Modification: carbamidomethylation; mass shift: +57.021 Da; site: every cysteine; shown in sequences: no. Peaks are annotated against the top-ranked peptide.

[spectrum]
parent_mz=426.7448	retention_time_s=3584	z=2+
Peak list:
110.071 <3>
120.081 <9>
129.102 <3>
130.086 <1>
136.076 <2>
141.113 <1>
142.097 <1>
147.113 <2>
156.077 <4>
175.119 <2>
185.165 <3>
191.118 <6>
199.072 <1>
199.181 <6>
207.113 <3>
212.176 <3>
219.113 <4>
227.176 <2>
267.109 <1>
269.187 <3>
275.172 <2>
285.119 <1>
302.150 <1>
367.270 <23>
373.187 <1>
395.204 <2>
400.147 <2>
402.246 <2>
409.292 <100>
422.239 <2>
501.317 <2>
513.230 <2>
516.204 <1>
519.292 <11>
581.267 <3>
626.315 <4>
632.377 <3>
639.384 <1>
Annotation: y(1) +H at 156.08, y(2) +E at 285.12, y(3) +D at 400.15, y(4) +L at 513.23, y(5) +L at 626.32, b(2) +LL at 227.18, y(2)-H2O at 267.11, a(2) at 199.18, H immonium at 110.07
Proposed peptides:
* LLLLDEH (fairly confident, 85%)
Modified residues: none | Formula: C39H65N9O12 | Matched intensity: 11% | Bond coverage: 5 of 6 | Neutral mass: 851.475 Da | Order taken from the database: none

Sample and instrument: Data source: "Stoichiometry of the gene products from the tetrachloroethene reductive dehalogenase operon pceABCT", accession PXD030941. The protein sample was treated with trypsin for digestion. Acquired on Orbitrap Exploris 480.